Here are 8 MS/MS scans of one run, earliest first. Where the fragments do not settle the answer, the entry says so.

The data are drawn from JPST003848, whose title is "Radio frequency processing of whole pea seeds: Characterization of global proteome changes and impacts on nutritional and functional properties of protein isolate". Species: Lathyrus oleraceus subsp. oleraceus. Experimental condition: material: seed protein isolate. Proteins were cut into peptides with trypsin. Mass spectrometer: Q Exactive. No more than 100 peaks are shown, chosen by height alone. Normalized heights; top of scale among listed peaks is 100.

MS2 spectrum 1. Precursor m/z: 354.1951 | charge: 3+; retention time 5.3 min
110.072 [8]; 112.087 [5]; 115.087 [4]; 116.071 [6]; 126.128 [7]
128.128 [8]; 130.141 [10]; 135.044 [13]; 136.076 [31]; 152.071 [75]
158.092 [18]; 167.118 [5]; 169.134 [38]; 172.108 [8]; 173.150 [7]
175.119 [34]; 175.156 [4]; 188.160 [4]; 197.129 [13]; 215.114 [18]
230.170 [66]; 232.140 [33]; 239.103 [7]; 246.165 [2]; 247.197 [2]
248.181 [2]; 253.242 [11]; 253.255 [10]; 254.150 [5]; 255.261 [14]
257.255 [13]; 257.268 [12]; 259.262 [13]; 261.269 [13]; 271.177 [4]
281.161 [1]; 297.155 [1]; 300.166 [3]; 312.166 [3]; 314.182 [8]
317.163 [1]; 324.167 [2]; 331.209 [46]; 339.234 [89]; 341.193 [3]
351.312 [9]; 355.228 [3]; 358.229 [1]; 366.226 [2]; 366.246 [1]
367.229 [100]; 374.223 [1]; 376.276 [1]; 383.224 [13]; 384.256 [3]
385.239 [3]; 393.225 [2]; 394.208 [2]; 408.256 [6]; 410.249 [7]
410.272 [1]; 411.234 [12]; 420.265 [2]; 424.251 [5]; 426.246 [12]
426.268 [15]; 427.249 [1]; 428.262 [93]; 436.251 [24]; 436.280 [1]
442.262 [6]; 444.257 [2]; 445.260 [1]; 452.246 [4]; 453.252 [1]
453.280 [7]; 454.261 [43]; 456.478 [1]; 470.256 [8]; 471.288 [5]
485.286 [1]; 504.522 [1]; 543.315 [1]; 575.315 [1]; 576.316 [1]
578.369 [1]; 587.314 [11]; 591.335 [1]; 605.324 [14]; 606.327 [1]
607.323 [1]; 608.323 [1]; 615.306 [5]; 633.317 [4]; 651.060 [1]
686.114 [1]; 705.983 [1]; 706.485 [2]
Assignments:
- 175.119: y1
- 232.140: y2
- 331.209: y3
- 428.262: y4
- 383.224: b1
- 470.256: b2
- 633.317: b3
- 317.163: b3++
- 158.092: y1-NH3
- 215.114: y2-NH3
- 314.182: y3-NH3
- 410.249: y4-H2O
- 411.234: y4-NH3
- 452.246: b2-H2O
- 615.306: b3-H2O
- 442.262: a2
- 605.324: a3
- 254.150: PVG internal
- 110.072: imm(H)
- 112.087: imm(R-NH3)
- 136.076: imm(Y)
- 230.170: tag ion
- 126.128: tag reporter
- 128.128: tag reporter
- 130.141: tag reporter
- 453.252: b2-H2O M+1
- 606.327: a3 M+1
Proposed peptide: (+229.16)-H(+15.99)SYPVGR, 60%
Precursor neutral mass: 1059.563 Da

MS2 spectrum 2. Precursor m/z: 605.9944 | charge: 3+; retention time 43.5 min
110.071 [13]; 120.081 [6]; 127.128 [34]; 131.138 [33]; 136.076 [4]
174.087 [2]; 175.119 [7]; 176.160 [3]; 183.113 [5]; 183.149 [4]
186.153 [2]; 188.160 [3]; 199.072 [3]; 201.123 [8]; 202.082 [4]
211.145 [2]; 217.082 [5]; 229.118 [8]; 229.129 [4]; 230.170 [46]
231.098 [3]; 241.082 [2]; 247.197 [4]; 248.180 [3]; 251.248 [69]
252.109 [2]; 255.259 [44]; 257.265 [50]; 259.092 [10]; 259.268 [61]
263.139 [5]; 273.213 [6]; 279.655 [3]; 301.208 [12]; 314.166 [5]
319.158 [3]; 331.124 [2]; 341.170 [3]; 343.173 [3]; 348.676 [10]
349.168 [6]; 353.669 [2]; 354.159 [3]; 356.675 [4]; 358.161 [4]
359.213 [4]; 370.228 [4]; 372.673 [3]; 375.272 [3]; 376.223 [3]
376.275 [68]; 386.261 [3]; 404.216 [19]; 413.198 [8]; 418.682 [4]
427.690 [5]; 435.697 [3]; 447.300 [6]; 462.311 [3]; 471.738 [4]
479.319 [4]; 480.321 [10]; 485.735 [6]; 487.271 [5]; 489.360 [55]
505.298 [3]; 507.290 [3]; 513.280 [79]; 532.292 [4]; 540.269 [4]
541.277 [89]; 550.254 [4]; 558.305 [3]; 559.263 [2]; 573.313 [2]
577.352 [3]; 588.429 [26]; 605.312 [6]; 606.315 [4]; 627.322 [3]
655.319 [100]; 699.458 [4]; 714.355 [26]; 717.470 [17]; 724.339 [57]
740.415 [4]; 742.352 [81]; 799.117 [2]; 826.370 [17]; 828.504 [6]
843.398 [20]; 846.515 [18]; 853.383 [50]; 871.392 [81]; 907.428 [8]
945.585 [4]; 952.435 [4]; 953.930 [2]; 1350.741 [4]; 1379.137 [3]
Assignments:
- 376.275: y1
- 489.360: y2
- 588.429: y3
- 717.470: y4
- 846.515: y5
- 945.585: y6
- 301.208: b1
- 404.216: b2
- 541.277: b3
- 655.319: b4
- 742.352: b5
- 871.392: b6
- 485.735: b7++
- 550.254: b8++
- 699.458: y4-H2O
- 828.504: y5-H2O
- 319.158: b4-H2O++
- 724.339: b5-H2O
- 853.383: b6-H2O
- 427.690: b6-NH3++
- 273.213: a1
- 376.223: a2
- 513.280: a3
- 627.322: a4
- 714.355: a5
- 843.398: a6
- 174.087: NS-CO internal
- 199.072: SE-H2O internal
- 201.123: EV-CO internal
- 202.082: NS internal
- 217.082: SE internal
- 229.118: EV internal
- 231.098: EE-CO internal
- 241.082: EE-H2O internal
- 252.109: HN internal
- 259.092: EE internal
- 331.124: NSE internal
- 358.161: EVE internal
- 110.071: imm(H)
- 230.170: tag ion
- 127.128: tag reporter
- 131.138: tag reporter
Proposed peptide: [+229.1629]-ACHNSEVEEVIK[+229.1629], 90%
Precursor neutral mass: 1814.961 Da

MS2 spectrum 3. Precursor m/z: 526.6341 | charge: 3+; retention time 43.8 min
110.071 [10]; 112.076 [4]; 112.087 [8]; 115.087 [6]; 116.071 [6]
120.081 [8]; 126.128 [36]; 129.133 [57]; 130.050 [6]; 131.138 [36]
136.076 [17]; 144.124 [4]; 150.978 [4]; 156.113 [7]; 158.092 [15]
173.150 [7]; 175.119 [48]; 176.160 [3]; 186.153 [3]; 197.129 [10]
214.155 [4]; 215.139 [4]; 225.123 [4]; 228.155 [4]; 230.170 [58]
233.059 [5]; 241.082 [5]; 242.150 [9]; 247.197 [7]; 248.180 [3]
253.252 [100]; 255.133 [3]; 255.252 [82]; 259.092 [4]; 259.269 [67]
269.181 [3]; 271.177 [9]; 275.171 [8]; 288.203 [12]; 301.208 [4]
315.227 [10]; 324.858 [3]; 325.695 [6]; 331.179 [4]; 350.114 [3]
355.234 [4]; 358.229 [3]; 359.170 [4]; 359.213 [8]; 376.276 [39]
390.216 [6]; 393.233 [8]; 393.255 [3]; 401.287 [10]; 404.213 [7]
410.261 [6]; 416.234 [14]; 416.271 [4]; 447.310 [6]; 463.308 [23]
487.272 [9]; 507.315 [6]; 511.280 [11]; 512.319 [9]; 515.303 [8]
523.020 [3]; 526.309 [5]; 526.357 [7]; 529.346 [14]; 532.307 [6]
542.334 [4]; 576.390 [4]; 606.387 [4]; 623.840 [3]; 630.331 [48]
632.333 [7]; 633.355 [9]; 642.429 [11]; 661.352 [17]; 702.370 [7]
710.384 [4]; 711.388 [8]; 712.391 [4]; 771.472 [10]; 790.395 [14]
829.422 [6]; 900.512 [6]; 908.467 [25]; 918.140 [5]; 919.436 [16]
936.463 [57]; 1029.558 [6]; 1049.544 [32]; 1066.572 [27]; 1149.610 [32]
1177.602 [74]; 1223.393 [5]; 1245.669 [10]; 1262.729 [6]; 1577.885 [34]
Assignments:
- 175.119: y1
- 288.203: y2
- 401.287: y3
- 529.346: y4
- 642.429: y5
- 771.472: y6
- 900.512: y7
- 1029.558: y8
- 393.233: b1
- 275.171: b2++
- 404.213: b4++
- 936.463: b5
- 1049.544: b6
- 1177.602: b7
- 158.092: y1-NH3
- 271.177: y2-NH3
- 512.319: y4-NH3
- 532.307: b2-NH3
- 661.352: b3-NH3
- 331.179: b3-NH3++
- 790.395: b4-NH3
- 919.436: b5-NH3
- 908.467: a5
- 1149.610: a7
- 1577.885: parent
- 355.234: LQL internal
- 112.087: imm(R-NH3)
- 136.076: imm(Y)
- 230.170: tag ion
- 126.128: tag reporter
- 129.133: tag reporter
- 131.138: tag reporter
Proposed peptide: (+229.16)-YREEELQLLR, 75%
Precursor neutral mass: 1576.880 Da

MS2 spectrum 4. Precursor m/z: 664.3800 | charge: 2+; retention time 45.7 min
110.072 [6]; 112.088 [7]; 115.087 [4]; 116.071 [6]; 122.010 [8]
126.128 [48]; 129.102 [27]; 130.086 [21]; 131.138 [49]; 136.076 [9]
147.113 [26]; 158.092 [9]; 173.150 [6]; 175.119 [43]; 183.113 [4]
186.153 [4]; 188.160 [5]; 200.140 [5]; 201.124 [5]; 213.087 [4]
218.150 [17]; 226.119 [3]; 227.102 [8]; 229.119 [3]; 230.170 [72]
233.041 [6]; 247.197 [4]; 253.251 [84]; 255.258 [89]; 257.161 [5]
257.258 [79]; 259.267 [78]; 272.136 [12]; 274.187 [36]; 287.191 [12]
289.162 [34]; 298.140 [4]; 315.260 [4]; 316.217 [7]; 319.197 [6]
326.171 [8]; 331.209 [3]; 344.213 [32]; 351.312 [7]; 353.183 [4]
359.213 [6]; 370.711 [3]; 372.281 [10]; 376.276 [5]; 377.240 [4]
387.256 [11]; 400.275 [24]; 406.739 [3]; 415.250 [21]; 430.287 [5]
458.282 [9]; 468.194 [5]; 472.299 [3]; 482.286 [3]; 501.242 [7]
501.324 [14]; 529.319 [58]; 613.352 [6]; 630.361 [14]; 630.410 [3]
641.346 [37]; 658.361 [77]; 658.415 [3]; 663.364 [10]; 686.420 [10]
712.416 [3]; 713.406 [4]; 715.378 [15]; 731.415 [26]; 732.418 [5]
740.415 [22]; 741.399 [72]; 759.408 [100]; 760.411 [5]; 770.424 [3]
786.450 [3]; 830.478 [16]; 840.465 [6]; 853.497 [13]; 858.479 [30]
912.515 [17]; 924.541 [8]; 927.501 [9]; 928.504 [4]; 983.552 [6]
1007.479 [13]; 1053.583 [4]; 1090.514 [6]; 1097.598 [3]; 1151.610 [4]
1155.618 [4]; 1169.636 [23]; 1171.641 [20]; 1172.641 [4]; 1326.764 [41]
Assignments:
- 175.119: y1
- 274.187: y2
- 686.420: y6
- 912.515: y8
- 983.552: y9
- 344.213: b1
- 415.250: b2
- 641.346: b4
- 740.415: b5
- 853.497: b6
- 924.541: b7
- 1053.583: b8
- 158.092: y1-NH3
- 257.161: y2-NH3
- 316.217: a1
- 387.256: a2
- 613.352: a4
- 712.416: a5
- 1326.764: parent
- 112.088: imm(R-NH3)
- 230.170: tag ion
- 126.128: tag reporter
- 131.138: tag reporter
Proposed peptide: (+229.16)-NAPEVLAEVR selected as M+1, 90%
Precursor neutral mass: 1326.745 Da (M+1 peak)

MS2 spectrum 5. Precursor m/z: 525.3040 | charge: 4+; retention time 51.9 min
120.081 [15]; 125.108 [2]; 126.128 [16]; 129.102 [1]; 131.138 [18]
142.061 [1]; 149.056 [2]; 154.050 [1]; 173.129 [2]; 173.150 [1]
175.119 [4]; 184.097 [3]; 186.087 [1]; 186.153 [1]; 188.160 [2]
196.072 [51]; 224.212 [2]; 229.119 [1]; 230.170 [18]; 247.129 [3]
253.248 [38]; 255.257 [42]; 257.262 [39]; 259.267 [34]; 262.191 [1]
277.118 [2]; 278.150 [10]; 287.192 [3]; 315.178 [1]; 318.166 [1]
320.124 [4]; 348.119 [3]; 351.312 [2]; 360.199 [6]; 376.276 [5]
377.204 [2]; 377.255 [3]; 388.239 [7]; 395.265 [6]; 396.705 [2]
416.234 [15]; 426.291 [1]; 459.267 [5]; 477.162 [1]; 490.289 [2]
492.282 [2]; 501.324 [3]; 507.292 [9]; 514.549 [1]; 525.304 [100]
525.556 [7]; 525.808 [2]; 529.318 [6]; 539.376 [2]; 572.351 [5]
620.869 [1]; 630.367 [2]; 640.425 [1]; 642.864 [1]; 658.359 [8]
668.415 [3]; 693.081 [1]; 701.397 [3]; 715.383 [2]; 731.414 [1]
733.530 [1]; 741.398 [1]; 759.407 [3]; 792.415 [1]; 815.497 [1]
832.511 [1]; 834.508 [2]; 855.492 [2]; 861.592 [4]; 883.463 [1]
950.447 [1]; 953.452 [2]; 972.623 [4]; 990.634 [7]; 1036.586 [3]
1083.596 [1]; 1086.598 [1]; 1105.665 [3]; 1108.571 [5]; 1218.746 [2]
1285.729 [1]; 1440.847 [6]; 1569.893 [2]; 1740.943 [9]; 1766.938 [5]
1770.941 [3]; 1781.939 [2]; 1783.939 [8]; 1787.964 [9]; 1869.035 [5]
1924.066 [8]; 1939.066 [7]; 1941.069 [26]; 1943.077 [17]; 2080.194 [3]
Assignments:
- 376.276: y1
- 733.530: y2
- 861.592: y3
- 990.634: y4
- 620.869: y6++
- 1440.847: y8
- 1569.893: y9
- 287.192: b1
- 416.234: b2
- 529.318: b3
- 658.359: b4
- 759.407: b5
- 1108.571: b8
- 972.623: y4-H2O
- 741.398: b5-H2O
- 388.239: a2
- 501.324: a3
- 630.367: a4
- 731.414: a5
- 525.304: parent++++
- 230.170: tag ion
- 126.128: tag reporter
- 131.138: tag reporter
- 525.556: parent++++ M+1
- 525.808: parent++++ M+2
Proposed peptide: (+229.16)-GELETVLDEQK(+229.16)K(+229.16) with a sodium ion in place of a proton (+21.982 Da); the site is not settled, 90%
Precursor neutral mass: 2097.187 Da

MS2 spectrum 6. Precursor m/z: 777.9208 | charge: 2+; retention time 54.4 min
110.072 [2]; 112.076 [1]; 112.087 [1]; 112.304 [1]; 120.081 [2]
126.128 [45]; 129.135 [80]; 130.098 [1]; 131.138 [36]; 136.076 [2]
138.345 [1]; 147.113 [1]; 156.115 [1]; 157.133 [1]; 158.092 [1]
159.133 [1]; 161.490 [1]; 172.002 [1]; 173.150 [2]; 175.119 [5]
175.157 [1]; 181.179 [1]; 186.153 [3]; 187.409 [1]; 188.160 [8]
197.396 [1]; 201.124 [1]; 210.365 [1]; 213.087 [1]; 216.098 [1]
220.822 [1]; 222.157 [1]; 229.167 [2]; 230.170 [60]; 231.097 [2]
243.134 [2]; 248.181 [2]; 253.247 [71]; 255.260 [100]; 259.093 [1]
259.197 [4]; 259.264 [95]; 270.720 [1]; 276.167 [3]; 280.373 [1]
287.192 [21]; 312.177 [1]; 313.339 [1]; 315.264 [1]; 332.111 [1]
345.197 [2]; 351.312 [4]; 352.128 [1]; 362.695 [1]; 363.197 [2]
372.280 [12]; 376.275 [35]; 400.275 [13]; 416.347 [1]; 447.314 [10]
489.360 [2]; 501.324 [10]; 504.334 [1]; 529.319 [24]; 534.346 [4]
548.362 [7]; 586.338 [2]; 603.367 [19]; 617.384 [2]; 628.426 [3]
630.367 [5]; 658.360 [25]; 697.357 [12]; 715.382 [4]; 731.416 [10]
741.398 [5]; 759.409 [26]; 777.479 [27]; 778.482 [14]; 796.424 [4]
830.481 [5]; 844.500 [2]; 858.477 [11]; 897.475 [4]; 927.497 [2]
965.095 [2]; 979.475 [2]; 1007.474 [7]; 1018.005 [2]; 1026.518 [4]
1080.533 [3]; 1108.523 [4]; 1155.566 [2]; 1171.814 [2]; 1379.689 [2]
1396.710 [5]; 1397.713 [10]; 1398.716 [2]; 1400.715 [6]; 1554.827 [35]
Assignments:
- 376.275: y1
- 447.314: y2
- 548.362: y3
- 697.357: y4
- 796.424: y5
- 897.475: y6
- 1026.518: y7
- 1155.566: y8
- 287.192: b1
- 400.275: b2
- 529.319: b3
- 658.360: b4
- 759.409: b5
- 858.477: b6
- 1007.474: b7
- 1108.523: b8
- 741.398: b5-H2O
- 259.197: a1
- 372.280: a2
- 501.324: a3
- 630.367: a4
- 731.416: a5
- 830.481: a6
- 979.475: a7
- 1080.533: a8
- 1554.827: parent
- 230.170: tag ion
- 126.128: tag reporter
- 129.135: tag reporter
- 131.138: tag reporter
Proposed peptide: [+229.1629]-GLEETVC[+45.9877]TAK[+229.1629], 90%
Precursor neutral mass: 1553.827 Da

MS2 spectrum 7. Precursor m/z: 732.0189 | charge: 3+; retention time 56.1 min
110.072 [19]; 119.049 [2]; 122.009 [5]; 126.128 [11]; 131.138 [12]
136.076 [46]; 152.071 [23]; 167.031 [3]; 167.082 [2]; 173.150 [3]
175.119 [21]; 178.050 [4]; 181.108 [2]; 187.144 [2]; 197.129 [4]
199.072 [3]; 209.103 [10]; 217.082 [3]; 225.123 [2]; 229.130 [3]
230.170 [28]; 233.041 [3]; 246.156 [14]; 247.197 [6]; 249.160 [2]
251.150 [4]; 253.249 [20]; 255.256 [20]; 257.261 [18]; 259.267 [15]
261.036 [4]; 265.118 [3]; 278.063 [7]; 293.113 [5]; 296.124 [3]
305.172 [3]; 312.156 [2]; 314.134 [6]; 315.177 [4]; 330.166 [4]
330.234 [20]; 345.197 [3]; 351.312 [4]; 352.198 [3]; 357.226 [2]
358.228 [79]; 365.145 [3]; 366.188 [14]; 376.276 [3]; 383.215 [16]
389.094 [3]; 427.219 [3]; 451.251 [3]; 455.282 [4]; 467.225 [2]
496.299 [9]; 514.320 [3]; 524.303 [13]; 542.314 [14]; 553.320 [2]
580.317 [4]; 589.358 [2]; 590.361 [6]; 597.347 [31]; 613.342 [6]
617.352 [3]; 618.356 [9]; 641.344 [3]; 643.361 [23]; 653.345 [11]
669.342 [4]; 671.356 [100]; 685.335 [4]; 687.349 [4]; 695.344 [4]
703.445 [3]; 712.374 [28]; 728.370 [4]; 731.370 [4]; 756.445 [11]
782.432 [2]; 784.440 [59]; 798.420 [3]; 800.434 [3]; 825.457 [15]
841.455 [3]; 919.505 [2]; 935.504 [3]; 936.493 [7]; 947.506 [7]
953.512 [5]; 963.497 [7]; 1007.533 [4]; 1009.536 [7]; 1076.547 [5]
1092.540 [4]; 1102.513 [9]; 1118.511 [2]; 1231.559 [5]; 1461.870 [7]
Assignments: nothing assigned
Proposed peptide: no confident match
Precursor neutral mass: 2193.035 Da

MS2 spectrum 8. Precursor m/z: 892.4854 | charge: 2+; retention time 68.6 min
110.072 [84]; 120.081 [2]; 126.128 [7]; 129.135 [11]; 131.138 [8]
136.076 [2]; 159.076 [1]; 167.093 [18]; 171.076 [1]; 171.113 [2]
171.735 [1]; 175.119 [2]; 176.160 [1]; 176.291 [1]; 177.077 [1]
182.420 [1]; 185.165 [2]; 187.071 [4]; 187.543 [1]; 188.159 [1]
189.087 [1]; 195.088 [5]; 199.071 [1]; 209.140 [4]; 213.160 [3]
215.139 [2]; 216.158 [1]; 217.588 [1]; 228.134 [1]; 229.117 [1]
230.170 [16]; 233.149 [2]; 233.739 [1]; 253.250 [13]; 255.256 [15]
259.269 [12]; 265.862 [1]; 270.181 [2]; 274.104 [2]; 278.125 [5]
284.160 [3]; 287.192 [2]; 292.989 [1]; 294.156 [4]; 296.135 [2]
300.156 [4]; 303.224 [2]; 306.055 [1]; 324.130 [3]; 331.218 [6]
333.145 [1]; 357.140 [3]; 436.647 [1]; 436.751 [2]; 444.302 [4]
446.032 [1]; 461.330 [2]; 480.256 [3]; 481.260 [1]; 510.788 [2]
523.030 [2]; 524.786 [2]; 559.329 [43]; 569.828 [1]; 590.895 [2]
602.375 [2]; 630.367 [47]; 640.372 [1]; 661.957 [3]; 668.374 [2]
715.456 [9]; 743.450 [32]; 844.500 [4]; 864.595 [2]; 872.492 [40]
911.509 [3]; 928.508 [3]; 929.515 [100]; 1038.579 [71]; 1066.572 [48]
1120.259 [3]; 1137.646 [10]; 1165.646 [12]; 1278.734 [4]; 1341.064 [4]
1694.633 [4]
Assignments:
- 233.149: y2
- 331.218: b1
- 444.302: b2
- 559.329: b3
- 630.367: b4
- 743.450: b5
- 872.492: b6
- 929.515: b7
- 1066.572: b8
- 1165.646: b9
- 1278.734: b10
- 668.374: b11++
- 215.139: y2-H2O
- 911.509: b7-H2O
- 524.786: b8-H2O++
- 303.224: a1
- 602.375: a4
- 715.456: a5
- 844.500: a6
- 1038.579: a8
- 1137.646: a9
- 159.076: DA-CO internal
- 167.093: GH-CO internal
- 171.076: ST-H2O internal
- 171.113: LG internal
- 185.165: VL-CO internal
- 187.071: DA internal
- 189.087: ST internal
- 195.088: GH internal
- 213.160: VL internal
- 229.117: LD internal
- 270.181: VLG internal
- 274.104: GES internal
- 294.156: GHV internal
- 300.156: LDA internal
- 324.130: EGH internal
- 110.072: imm(H)
- 230.170: tag ion
- 126.128: tag reporter
- 129.135: tag reporter
- 131.138: tag reporter
Proposed peptide: (+229.16)-TLDAIEGHVLGESTL, 99%
Precursor neutral mass: 1782.956 Da